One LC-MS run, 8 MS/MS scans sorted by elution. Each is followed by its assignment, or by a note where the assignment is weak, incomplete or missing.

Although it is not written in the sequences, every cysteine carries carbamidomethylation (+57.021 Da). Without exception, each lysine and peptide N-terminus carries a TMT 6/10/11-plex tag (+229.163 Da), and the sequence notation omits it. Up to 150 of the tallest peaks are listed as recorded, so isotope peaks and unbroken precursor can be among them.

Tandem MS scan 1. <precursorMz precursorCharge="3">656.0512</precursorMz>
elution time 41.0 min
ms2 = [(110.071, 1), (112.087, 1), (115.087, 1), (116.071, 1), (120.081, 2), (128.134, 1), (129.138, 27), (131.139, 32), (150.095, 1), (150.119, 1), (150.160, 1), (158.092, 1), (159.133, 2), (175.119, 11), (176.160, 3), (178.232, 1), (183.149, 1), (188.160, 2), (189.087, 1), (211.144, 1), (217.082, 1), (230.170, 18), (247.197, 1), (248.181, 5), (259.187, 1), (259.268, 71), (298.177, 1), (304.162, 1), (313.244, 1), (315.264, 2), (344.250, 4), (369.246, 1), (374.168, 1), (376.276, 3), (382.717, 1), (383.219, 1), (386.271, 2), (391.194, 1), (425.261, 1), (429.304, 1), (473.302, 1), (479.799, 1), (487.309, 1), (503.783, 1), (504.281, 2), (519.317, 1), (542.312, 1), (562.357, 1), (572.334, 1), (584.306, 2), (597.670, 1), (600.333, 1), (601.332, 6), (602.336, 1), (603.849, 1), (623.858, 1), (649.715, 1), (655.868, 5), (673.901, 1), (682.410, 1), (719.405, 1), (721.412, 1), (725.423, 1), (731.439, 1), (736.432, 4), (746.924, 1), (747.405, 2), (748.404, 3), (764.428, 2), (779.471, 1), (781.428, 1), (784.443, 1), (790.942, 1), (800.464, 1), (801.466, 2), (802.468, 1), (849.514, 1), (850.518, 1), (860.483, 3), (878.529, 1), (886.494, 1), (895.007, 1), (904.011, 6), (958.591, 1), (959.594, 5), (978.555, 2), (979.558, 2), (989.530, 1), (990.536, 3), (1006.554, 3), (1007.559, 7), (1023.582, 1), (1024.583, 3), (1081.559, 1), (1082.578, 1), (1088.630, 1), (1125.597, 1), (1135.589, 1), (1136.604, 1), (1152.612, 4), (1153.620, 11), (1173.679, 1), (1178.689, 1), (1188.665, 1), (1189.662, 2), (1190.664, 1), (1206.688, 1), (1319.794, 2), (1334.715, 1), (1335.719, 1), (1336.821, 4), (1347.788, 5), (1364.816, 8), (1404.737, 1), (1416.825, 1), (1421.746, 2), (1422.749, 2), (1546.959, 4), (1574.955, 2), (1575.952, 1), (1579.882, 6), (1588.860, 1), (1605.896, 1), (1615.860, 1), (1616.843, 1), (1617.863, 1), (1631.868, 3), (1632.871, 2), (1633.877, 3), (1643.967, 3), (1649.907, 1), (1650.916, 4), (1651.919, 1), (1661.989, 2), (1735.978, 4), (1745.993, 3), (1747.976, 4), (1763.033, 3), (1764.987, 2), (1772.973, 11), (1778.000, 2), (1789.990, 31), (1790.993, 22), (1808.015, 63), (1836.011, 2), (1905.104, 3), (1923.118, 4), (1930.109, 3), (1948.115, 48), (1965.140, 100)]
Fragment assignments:
112.087: immonium R-NH3
120.081: immonium F
128.134: reporter
129.138: reporter
131.139: reporter
158.092: y1-NH3
175.119: y1
230.170: cleaved tag
304.162: y2
374.168: y3-NH3
382.717: b5++
383.219: b5++ isotope
386.271: b1
391.194: y3
473.302: b2
479.799: y6++
503.783: b7++
504.281: y4
584.306: y5-NH3
600.333: b4-NH3
601.332: y5
602.336: y5 isotope
649.715: parent-NH3+++
673.901: b8-NH3++
682.410: b8++
736.432: a5
747.405: b5-NH3
748.404: b5-NH3 isotope
764.428: b5
781.428: y12-NH3++
860.483: b6-NH3
958.591: y6
959.594: y6 isotope
978.555: a7
979.558: a7 isotope
989.530: b7-NH3
990.536: b7-NH3 isotope
1006.554: b7
1007.559: b7 isotope
1347.788: y9
1643.967: b11-NH3
Best match: RSGSFIEKPLSER as its M+2 isotope, probability 0.99
Observed mass: 1965.132 Da (M+2 peak)

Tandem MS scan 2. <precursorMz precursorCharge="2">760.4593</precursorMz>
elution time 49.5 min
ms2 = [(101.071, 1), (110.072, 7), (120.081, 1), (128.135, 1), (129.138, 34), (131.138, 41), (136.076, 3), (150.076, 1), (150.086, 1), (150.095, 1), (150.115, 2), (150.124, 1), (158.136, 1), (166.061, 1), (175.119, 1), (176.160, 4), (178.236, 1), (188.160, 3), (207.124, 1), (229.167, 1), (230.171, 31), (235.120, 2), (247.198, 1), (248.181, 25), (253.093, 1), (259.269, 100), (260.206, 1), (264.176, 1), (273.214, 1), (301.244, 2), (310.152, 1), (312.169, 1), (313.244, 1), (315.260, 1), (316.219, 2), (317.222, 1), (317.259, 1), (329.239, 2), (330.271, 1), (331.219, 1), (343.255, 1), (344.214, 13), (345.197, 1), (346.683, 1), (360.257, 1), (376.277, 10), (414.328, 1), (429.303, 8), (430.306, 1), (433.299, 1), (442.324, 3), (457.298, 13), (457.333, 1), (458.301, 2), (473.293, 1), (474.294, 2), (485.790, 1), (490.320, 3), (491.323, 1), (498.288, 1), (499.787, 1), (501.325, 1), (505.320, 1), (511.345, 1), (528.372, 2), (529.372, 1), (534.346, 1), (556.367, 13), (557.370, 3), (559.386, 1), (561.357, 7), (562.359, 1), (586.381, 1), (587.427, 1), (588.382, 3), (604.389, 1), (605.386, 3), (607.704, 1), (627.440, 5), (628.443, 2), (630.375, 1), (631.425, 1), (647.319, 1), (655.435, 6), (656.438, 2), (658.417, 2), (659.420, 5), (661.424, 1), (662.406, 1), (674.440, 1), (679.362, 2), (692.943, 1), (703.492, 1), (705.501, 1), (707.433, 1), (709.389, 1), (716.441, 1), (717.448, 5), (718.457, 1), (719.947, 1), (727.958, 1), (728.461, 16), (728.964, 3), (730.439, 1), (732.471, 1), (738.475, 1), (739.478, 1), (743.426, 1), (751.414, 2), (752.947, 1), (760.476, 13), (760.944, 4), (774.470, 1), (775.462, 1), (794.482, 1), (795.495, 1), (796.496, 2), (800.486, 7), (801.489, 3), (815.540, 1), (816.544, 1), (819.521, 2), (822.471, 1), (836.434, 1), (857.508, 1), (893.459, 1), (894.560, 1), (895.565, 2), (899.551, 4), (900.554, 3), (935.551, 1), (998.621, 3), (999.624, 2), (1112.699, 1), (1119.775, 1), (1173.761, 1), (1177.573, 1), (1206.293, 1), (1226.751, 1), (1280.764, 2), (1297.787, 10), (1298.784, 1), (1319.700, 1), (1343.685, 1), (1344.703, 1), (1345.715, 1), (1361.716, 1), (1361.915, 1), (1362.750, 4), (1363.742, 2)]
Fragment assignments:
128.135: reporter
129.138: reporter
131.138: reporter
230.171: cleaved tag
316.219: a1
317.222: a1 isotope
344.214: b1
376.277: y1
429.303: a2
430.306: a2 isotope
457.298: b2
458.301: b2 isotope
473.293: y2-NH3
490.320: y2
491.323: y2 isotope
528.372: a3
529.372: a3 isotope
556.367: b3
557.370: b3 isotope
561.357: y3
562.359: y3 isotope
627.440: a4
628.443: a4 isotope
655.435: b4
656.438: b4 isotope
717.448: y5
718.457: y5 isotope
727.958: parent-CH4SO++
728.461: parent-CH4SO++ isotope
728.964: parent-CH4SO++ 2nd isotope
738.475: b5-CH4SO
739.478: b5-CH4SO isotope
795.495: b6-CH4SO
796.496: b6-CH4SO isotope
800.486: y6-CH4SO
801.489: y6-CH4SO isotope
894.560: b7-CH4SO
895.565: b7-CH4SO isotope
899.551: y7-CH4SO
900.554: y7-CH4SO isotope
998.621: y8-CH4SO
999.624: y8-CH4SO isotope
Best match: NIVVM[Oxidation]GVANK as its M+1 isotope, probability 0.99
Observed mass: 1518.904 Da (M+1 peak)

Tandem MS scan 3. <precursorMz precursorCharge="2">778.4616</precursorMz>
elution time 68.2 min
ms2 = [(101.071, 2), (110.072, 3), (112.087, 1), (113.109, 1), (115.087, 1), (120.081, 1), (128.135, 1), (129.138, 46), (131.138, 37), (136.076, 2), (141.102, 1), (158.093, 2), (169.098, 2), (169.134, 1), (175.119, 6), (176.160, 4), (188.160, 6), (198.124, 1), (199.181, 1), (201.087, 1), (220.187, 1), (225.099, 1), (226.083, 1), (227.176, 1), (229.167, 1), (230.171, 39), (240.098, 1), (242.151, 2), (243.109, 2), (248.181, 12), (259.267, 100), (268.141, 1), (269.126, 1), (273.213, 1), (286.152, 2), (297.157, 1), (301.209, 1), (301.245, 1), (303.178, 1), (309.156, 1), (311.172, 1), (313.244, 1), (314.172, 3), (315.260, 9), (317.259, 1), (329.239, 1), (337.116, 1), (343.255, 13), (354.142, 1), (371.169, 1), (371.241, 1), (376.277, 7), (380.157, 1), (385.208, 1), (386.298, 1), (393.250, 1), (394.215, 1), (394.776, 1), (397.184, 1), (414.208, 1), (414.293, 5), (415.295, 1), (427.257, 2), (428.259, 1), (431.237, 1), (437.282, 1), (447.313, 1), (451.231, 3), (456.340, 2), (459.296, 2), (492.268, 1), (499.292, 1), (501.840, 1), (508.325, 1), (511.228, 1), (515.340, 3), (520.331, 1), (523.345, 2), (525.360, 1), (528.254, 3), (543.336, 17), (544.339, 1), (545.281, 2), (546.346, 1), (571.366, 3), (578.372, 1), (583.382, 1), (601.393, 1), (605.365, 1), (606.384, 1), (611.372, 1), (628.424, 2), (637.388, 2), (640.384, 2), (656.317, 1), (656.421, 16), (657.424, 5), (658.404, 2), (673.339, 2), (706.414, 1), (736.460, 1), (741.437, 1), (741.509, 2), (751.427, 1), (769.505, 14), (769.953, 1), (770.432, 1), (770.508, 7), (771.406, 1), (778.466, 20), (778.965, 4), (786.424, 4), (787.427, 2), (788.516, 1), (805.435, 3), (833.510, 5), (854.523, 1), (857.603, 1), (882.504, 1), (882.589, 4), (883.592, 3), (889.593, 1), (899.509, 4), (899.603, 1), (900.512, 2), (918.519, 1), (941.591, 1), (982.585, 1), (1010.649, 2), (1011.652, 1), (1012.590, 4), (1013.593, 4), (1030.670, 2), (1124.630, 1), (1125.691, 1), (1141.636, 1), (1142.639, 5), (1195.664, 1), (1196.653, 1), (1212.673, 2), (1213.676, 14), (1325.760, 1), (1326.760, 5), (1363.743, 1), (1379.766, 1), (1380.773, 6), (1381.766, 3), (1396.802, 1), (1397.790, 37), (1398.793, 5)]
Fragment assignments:
101.071: immonium Q
112.087: immonium R-NH3
128.135: reporter
129.138: reporter
131.138: reporter
158.093: y1-NH3
175.119: y1
230.171: cleaved tag
286.152: y2-NH3
303.178: y2
314.172: AEL internal
315.260: a1
343.255: b1
371.169: QNQ internal
386.298: a2
414.208: y3-NH3
414.293: b2
415.295: b2 isotope
427.257: AELI internal
428.259: AELI internal isotope
431.237: y3
515.340: a3
528.254: y4-NH3
543.336: b3
544.339: b3 isotope
545.281: y4
628.424: a4
656.317: y5-NH3
656.421: b4
657.424: b4 isotope
673.339: y5
741.509: a5
769.505: b5
770.508: b5 isotope
786.424: y6
787.427: y6 isotope
882.589: b6
883.592: b6 isotope
899.509: y7
900.512: y7 isotope
1010.649: b7
1011.652: b7 isotope
1012.590: y8
1013.593: y8 isotope
1141.636: y9
1142.639: y9 isotope
1212.673: y10
1213.676: y10 isotope
Best match: LAELIIQNQQR as its M+1 isotope, probability 0.99
Observed mass: 1554.909 Da (M+1 peak)

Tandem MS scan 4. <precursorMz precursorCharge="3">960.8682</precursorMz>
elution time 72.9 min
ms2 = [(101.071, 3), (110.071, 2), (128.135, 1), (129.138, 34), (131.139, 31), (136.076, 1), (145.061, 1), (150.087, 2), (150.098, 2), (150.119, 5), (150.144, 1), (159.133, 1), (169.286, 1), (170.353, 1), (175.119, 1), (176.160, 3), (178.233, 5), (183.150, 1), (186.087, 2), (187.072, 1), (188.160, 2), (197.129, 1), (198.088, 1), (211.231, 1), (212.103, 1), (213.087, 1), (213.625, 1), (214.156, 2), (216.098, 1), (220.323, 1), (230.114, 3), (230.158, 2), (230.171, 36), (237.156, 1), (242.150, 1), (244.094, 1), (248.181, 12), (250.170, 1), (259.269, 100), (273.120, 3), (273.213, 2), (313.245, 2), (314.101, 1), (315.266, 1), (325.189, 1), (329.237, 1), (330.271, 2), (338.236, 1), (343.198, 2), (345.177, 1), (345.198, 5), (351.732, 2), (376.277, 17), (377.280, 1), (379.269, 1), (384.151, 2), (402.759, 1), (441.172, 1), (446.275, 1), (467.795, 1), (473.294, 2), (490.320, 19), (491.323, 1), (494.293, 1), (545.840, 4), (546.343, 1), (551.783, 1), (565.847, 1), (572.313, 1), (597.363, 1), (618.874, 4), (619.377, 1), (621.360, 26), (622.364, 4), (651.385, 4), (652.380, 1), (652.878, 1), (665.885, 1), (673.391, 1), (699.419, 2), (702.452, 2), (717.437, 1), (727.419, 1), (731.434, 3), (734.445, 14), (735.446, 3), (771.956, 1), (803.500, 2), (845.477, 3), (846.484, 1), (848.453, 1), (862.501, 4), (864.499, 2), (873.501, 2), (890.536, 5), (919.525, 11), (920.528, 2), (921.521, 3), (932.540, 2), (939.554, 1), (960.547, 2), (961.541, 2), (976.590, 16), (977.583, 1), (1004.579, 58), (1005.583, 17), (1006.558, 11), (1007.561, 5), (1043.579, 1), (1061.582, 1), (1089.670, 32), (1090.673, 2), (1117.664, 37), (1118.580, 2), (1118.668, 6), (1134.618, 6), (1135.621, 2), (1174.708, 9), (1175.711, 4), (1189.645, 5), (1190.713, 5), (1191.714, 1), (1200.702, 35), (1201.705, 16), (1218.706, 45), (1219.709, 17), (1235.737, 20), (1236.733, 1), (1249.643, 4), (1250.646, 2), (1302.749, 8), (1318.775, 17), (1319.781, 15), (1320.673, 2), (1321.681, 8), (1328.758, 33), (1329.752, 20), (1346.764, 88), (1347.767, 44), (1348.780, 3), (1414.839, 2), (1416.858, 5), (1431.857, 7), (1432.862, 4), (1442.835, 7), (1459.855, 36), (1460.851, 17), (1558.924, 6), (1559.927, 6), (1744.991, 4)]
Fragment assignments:
101.071: immonium Q
128.135: reporter
129.138: reporter
131.139: reporter
145.061: SG internal
186.087: GQ internal
187.072: AD internal
198.088: QS-H2O internal
212.103: TQ-H2O internal
214.156: QL-CO internal
216.098: QS internal
230.114: TQ internal
230.171: cleaved tag
242.150: QL internal
244.094: DQ internal
273.120: QSG internal
325.189: ITQ-H2O internal
343.198: ITQ internal
345.198: b1
351.732: b2++
376.277: y1
377.280: y1 isotope
473.294: y2-NH3
490.320: y2
491.323: y2 isotope
546.343: KTS internal
621.360: y3
622.364: y3 isotope
702.452: b2
734.445: y4
735.446: y4 isotope
803.500: b3
845.477: y5-NH3
846.484: y5-NH3 isotope
862.501: y5
890.536: b4
919.525: y6
920.528: y6 isotope
976.590: a5
1004.579: b5
1005.583: b5 isotope
1006.558: y7
1007.561: y7 isotope
1089.670: a6
1090.673: a6 isotope
1117.664: b6
1118.668: b6 isotope
1134.618: y8
1135.621: y8 isotope
1190.713: a7
1191.714: a7 isotope
1200.702: b7-H2O
1201.705: b7-H2O isotope
1218.706: b7
1219.709: b7 isotope
1249.643: y9
1250.646: y9 isotope
1318.775: a8
1319.781: a8 isotope
1320.673: y10
1321.681: y10 isotope
1328.758: b8-H2O
1329.752: b8-H2O isotope
1346.764: b8
1347.767: b8 isotope
1348.780: b8 2nd isotope
1431.857: a9
1432.862: a9 isotope
1442.835: b9-NH3
1459.855: b9
1460.851: b9 isotope
1558.924: b10
1559.927: b10 isotope
1744.991: b12
Best match: DKTSNITQLVADQSGQIMNK as its M+2 isotope, probability 0.99
Observed mass: 2879.583 Da (M+2 peak)

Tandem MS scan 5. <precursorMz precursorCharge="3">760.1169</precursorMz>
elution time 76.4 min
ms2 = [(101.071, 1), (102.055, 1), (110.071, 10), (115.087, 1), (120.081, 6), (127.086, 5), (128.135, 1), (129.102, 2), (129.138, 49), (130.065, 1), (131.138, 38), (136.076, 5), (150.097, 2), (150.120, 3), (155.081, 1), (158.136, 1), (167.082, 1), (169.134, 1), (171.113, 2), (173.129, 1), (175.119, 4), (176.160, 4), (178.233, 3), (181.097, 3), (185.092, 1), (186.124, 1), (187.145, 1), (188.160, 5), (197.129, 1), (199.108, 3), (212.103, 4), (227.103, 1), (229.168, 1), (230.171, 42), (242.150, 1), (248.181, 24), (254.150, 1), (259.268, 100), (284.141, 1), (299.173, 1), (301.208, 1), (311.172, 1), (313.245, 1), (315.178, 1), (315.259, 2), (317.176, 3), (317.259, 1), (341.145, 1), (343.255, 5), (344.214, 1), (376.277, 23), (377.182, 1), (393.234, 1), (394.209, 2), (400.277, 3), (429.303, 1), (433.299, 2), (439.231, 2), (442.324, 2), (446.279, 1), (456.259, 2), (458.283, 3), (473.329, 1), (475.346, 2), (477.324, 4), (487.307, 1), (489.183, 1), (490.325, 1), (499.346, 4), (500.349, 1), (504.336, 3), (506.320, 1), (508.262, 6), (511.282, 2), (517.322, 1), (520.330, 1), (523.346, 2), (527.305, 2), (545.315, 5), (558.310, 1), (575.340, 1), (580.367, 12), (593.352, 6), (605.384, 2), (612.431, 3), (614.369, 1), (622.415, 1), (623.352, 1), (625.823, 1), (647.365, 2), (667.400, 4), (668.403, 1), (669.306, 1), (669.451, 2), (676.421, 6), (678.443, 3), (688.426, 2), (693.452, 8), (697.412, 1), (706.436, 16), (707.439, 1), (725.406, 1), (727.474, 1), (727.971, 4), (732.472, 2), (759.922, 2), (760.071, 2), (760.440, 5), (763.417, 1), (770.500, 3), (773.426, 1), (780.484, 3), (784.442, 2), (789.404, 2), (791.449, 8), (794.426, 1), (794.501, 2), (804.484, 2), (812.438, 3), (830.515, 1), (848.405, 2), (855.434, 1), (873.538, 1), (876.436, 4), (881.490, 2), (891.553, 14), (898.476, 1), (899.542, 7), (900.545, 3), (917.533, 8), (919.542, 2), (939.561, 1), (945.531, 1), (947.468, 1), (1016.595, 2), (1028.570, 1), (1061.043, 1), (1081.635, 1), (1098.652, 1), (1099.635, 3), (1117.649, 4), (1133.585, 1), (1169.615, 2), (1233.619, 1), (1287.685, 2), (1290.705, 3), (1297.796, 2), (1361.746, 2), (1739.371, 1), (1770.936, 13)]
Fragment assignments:
101.071: immonium Q
102.055: immonium E
128.135: reporter
129.138: reporter
131.138: reporter
136.076: immonium Y
230.171: cleaved tag
301.208: b1
376.277: y1
400.277: b2
487.307: y2-NH3
499.346: b3
500.349: b3 isotope
504.336: y2
612.431: b4
667.400: y3
668.403: y3 isotope
669.451: b5
770.500: b6
780.484: y4
899.542: b7
900.545: b7 isotope
Best match: AVVLGTEPTIQSAIYQK as its M+2 isotope, probability 0.90
Observed mass: 2277.329 Da (M+2 peak)

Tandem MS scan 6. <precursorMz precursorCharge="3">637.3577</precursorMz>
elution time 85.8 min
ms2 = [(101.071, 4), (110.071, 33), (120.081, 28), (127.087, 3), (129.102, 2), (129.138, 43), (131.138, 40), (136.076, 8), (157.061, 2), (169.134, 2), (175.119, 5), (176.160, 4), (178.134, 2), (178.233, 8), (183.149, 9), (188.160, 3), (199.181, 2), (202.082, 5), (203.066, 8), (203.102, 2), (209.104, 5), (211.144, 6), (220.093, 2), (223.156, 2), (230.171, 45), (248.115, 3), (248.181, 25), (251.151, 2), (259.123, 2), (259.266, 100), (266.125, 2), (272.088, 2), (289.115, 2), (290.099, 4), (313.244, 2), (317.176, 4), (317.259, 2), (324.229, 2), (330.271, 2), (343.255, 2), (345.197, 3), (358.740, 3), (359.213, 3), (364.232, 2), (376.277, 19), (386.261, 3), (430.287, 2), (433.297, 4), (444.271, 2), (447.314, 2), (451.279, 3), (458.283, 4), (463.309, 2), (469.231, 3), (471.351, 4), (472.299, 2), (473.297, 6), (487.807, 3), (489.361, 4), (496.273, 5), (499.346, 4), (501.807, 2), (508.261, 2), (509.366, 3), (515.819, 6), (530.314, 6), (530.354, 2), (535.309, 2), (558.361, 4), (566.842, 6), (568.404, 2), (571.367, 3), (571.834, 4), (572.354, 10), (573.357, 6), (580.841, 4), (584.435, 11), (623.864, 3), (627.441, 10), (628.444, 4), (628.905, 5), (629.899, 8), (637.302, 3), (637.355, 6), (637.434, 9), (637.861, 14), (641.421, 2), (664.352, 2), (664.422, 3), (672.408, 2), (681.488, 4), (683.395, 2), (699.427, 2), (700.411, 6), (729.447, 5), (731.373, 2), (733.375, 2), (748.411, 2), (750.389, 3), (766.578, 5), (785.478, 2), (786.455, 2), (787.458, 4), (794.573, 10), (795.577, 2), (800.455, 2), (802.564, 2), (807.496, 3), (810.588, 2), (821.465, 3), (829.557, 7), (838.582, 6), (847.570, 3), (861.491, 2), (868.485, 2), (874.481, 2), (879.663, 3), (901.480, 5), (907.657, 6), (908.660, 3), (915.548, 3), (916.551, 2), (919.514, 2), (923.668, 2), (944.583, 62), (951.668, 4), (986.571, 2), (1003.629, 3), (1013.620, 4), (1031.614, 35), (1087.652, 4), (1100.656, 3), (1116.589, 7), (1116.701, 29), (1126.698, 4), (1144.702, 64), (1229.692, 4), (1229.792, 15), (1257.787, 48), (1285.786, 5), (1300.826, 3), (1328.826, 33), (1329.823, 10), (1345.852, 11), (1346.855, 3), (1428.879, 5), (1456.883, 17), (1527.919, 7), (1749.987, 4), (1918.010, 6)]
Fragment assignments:
101.071: immonium Q
120.081: immonium F
129.138: reporter
131.138: reporter
202.082: y2-H2O
203.066: y2-NH3
220.093: y2
230.171: cleaved tag
289.115: y3-H2O
290.099: y3-NH3
358.740: b2++
359.213: b1
829.557: b3
944.583: b4
1031.614: b5
1116.701: a6
1126.698: b6-H2O
1144.702: b6
1229.792: a7
1257.787: b7
1300.826: a8
1328.826: b8
1329.823: b8 isotope
1428.879: a9
1456.883: b9
Best match: EKIN[Deamidated]SLIAQFSNS, probability 0.99
Observed mass: 1909.051 Da

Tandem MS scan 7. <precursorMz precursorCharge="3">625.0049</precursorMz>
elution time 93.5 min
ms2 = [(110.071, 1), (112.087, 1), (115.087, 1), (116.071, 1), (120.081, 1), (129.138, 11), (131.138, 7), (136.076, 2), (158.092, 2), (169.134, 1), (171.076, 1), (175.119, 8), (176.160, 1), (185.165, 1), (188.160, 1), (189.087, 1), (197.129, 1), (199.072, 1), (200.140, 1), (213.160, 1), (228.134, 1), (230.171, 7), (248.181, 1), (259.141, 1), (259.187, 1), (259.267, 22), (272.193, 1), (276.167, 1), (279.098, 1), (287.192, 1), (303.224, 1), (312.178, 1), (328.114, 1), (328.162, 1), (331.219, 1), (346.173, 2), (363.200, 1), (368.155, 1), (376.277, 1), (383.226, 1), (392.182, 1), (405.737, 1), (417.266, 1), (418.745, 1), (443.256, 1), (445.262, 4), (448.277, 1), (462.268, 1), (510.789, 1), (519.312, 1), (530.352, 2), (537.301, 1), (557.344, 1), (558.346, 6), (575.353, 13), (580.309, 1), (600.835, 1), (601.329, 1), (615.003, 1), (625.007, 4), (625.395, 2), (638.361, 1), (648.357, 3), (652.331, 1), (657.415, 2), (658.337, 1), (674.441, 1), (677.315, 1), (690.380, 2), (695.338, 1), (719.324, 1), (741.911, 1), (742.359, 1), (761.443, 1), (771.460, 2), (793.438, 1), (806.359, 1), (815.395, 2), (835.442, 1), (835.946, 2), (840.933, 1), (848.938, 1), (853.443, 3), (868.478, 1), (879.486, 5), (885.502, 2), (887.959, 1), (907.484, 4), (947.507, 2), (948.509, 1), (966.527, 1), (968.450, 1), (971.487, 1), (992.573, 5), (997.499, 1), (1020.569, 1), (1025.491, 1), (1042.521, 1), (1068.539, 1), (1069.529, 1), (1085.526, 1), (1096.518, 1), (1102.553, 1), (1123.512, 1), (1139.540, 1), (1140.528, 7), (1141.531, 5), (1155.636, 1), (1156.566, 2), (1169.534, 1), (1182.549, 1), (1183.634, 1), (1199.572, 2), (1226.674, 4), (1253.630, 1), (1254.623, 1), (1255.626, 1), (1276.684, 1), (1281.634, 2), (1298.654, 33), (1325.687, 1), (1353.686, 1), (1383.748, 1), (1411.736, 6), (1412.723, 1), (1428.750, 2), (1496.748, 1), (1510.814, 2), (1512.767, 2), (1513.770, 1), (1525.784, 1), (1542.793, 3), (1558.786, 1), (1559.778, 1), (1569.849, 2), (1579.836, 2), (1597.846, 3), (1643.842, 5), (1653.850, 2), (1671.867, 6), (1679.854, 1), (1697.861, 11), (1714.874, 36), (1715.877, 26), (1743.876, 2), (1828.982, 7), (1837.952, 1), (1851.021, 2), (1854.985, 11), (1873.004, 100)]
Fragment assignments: none made
Best match: unidentified
Observed mass: 1871.993 Da

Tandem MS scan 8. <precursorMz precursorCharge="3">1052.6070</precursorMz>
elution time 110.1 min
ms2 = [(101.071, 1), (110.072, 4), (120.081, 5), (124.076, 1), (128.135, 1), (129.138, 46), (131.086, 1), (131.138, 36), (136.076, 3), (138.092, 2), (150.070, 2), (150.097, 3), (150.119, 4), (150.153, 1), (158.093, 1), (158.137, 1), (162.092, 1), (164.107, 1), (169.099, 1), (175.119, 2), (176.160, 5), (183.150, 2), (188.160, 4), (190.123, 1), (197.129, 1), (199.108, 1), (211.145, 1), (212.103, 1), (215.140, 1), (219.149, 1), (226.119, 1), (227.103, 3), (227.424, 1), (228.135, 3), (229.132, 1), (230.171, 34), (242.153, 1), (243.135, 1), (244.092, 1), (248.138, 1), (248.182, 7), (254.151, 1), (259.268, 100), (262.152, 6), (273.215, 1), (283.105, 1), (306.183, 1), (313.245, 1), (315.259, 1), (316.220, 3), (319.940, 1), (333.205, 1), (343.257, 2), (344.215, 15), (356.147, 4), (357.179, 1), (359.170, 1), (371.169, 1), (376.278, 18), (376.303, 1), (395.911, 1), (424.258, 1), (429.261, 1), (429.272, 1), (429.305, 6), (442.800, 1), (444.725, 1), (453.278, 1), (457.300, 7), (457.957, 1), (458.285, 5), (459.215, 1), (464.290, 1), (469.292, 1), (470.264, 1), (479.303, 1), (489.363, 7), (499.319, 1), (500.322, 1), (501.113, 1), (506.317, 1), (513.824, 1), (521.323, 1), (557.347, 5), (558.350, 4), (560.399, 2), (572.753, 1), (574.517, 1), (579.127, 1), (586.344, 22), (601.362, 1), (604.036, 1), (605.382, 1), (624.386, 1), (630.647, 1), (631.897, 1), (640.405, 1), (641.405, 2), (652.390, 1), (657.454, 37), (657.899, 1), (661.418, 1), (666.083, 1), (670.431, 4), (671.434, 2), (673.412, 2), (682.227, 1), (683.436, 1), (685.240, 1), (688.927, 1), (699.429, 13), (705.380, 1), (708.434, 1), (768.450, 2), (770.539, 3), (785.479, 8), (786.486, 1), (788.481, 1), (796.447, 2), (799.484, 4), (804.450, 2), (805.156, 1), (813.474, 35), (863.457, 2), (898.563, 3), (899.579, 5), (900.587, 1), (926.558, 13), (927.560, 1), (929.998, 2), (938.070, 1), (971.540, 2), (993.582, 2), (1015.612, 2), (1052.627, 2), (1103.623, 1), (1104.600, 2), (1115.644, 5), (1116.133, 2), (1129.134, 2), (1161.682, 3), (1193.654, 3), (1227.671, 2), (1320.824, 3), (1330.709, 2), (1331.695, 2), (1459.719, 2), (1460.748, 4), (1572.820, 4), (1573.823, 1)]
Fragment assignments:
101.071: immonium Q
120.081: immonium F
128.135: reporter
129.138: reporter
131.138: reporter
230.171: cleaved tag
316.220: a1
344.215: b1
356.147: PEE internal
357.179: ELN internal
376.278: y1
429.305: a2
457.300: b2
470.264: IELN internal
489.363: y2
560.399: y3
586.344: b3
657.454: y4
671.434: a4
699.429: b4
770.539: y5
785.479: a5
786.486: a5 isotope
796.447: b5-NH3
813.474: b5
898.563: a6
899.579: y6
900.587: y6 isotope
926.558: b6
927.560: b6 isotope
993.582: y13-NH3++
1161.682: y8
Best match: NIELNIPEELQNKFDEIPALK as its M+1 isotope, probability 0.55 / NIELNIPEELQN[Deamidated]KFDEIPALK, probability 0.30 / NIELNIPEELQ[Deamidated]NKFDEIPALK, probability 0.10
Observed mass: 3154.799 Da (M+1 peak)

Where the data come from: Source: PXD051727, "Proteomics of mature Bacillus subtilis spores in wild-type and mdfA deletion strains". The sample was taken from Bacillus subtilis PY79. Experimental condition: strain: PY79; material: mature spores; extract: high pH reversed-phase peptide fraction; fraction: 6. The proteins were cleaved with trypsin. The instrument was Orbitrap Fusion.